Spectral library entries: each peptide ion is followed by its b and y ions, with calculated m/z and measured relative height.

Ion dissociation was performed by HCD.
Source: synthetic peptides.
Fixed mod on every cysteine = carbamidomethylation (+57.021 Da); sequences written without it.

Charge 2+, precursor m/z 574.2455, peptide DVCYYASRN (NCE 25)
133.061	100	y1
215.103	270	b2
289.162	40	y2
375.133	539	b3
376.194	240	y3
447.231	460	y4
467.198	919	y7^2+
508.219	20	b8^2+
538.197	110	b4
610.294	999	y5
701.260	50	b5
772.297	20	b6
773.358	799	y6
933.388	689	y7
1015.430	50	b8

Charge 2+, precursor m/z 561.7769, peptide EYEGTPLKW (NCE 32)
205.097	290	y1
272.168	100	y4^2+
293.113	220	b2
333.192	829	y2
351.203	40	y6^2+
422.156	30	b3
446.276	100	y3
543.329	999	y4
644.377	140	y5
701.398	350	y6
830.441	380	y7
918.457	60	b8
993.504	20	y8

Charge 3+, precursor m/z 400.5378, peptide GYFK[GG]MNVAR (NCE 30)
173.116	20	y3^2+
175.119	270	y1
221.092	200	b2
246.156	490	y2
295.658	20	y5^2+
345.224	340	y3
368.160	30	b3
416.727	130	y6^2+
459.267	659	y4
490.261	130	y7^2+
590.308	999	y5
610.298	40	b4
741.339	20	b5
832.446	110	y6

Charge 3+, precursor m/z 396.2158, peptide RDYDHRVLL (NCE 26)
132.102	390	y1
245.186	140	y2
272.135	170	b2
319.211	310	y5^2+
344.146	80	b5^2+
422.196	999	b6^2+
435.199	200	b3
471.731	869	b7^2+
500.355	290	y4
528.273	869	b8^2+
550.226	779	b4
637.414	190	y5
752.441	50	y6

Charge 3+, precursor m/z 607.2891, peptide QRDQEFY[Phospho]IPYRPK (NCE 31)
147.113	30	y1
244.166	30	y2
285.167	20	b2
330.695	320	y5^2+
387.237	50	y6^2+
524.200	120	b7^2+
528.253	30	b4
563.330	80	y4
582.286	20	y8^2+
657.295	150	b5
660.383	999	y5
773.467	100	y6
804.363	190	b6
1016.497	70	y7
1047.393	40	b7
1163.565	10	y8

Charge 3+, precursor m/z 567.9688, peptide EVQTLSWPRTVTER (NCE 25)
175.119	30	y1
229.118	120	b2
357.177	30	b3
405.209	10	y3
429.743	210	y7^2+
458.225	20	b4
504.278	60	y4
522.783	230	y8^2+
566.299	999	y9^2+
622.841	470	y10^2+
673.365	949	y11^2+
737.394	779	y12^2+
786.928	10	y13^2+

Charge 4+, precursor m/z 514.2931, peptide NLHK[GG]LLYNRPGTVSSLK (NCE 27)
147.113	70	y1
228.134	30	b2
260.197	20	y2
304.169	20	b4^2+
360.711	60	b5^2+
365.193	30	b3
407.891	20	y11^3+
417.253	90	b6^2+
434.261	50	y4
445.586	30	y12^3+
472.780	20	y9^2+
474.265	20	b11^3+
498.785	20	b7^2+
529.801	230	y10^2+
533.329	10	y5
563.993	50	y14^3+
607.331	30	b4
609.679	310	y15^3+
611.333	999	y11^2+
634.377	10	y6
647.374	330	y16^3+
667.875	500	y12^2+
720.415	60	b5
724.417	90	y13^2+
761.418	20	b12^2+
788.451	40	y8
833.499	10	b6
845.486	20	y14^2+
897.984	10	b15^2+